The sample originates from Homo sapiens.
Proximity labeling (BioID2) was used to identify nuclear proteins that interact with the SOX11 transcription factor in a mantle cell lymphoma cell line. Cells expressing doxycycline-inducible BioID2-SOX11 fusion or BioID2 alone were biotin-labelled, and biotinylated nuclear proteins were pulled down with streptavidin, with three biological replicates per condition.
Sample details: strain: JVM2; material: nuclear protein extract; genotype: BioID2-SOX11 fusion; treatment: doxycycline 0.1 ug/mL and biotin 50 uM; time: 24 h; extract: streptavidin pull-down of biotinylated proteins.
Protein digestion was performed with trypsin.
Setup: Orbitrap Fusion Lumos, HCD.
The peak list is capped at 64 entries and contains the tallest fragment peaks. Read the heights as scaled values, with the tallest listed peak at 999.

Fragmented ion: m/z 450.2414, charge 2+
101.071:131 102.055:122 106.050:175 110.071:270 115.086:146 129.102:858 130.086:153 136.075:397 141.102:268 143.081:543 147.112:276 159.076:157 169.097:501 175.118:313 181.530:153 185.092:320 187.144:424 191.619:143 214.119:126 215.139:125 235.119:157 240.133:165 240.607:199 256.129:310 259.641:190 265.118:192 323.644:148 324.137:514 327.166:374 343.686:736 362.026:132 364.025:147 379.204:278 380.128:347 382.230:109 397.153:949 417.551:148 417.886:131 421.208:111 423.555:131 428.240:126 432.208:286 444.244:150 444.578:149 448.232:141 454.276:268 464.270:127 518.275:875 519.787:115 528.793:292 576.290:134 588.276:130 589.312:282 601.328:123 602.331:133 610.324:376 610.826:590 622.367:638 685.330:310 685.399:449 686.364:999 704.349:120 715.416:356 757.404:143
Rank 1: AAAPAPM[+15.9949]VR, confident
Modifications: oxidation on M7 | Molecular formula: C38H66N12O11S | Monoisotopic mass: 898.4695 Da | Mass error: -1.4 ppm | Matched intensity: 31% | Backbone bonds with an ion: 5 of 8 | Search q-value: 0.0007 | From protein: INO80 complex subunit B (INO80B, Q9C086) | Residues: 266-274 | Precursor neutral mass: 898.468 Da | Stretches of unproven order: P6-V8
Fragment annotation: 115.086 is a2, 143.081 is b2, 175.118 is y1, 214.119 is b3, 240.133 is int(AAP), 259.641 is y4(2+), 343.686 is y6(2+), 379.204 is y7(2+), 454.276 is y4-CH4SO, 518.275 is y4, 589.312 is y5, 622.367 is y6-CH4SO, 686.364 is y6, 757.404 is y7